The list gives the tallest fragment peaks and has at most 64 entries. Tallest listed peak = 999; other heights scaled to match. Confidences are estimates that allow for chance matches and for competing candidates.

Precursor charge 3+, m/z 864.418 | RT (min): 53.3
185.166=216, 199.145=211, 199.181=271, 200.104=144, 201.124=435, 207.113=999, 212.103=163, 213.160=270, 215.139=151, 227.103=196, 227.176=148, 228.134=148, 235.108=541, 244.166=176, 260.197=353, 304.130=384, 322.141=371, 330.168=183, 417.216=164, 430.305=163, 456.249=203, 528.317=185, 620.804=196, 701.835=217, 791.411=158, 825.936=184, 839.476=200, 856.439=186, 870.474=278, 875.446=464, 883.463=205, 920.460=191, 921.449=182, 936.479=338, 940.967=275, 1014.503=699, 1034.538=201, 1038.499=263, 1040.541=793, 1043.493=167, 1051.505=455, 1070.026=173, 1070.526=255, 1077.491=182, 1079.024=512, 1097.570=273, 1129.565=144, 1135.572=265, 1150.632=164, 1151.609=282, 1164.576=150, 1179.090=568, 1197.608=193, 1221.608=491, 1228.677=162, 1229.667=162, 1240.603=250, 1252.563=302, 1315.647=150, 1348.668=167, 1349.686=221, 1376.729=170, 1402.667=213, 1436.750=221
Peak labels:
* 260.197 = y2 +IK
* 430.305 = y4 +AV
* 936.479 = y8
* 1051.505 = y9 +D
* 1164.576 = y10 +L
* 1221.608 = y11 +G
* 1349.686 = y12 +K
* 1436.750 = y13 +S
* 825.936 = y15²⁺ +TL
* 883.463 = y16²⁺ +D
* 940.967 = y17²⁺ +D
* 1014.503 = y18²⁺ +F
* 1079.024 = y19²⁺ +E
* 1135.572 = y20²⁺ +L
* 1179.090 = y21²⁺ +S
* 235.108 = b2 +AY
* 322.141 = b3 +S
* 1070.026 = y19-H2O²⁺
* 1070.526 = y19-NH3²⁺
* 304.130 = b3-H2O
* 417.216 = b4-H2O
* 207.113 = a2
* 185.166 = internal VI-CO
* 201.124 = internal SL
* 213.160 = internal VI
* 215.139 = internal TL
* 330.168 = internal SLE
Call: AYSLEFDDTLSKGLDYNNDAVIK
Posterior probability: 0.99
Modifications: none
Formula: C115H175N27O41
Share of listed intensity explained: 53%
Precursor neutral mass: 2590.232 Da
Residues whose order the peaks leave open: A1-Y2, T9-L10, Y16-D19, A20-V21, I22-K23

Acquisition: Digested with trypsin.